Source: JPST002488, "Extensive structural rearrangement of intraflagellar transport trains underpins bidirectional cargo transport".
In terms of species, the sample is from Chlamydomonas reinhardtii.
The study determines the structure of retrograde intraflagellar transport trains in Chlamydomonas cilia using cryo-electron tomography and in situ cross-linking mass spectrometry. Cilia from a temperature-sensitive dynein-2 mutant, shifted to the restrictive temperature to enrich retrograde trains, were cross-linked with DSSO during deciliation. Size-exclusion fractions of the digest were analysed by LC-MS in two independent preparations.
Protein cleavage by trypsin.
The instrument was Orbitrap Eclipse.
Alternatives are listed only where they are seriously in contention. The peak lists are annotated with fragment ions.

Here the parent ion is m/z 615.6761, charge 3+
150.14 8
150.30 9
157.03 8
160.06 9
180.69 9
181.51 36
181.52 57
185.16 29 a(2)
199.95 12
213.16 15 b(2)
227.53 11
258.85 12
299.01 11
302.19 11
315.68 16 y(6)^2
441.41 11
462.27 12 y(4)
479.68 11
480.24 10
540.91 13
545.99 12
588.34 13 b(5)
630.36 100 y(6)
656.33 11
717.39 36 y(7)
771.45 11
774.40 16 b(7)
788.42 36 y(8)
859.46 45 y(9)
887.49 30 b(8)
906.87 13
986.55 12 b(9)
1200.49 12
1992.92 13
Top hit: VLFEVADLVAASPATVSR, 0.99
Mass error: +1.1 ppm
From protein: AAA+ ATPase domain-containing protein (CHLRE_06g265950v5, A0A2K3DN16)
Location: 2334-2351
Species: Chlamydomonas reinhardtii
Precursor neutral mass: 1844.006 Da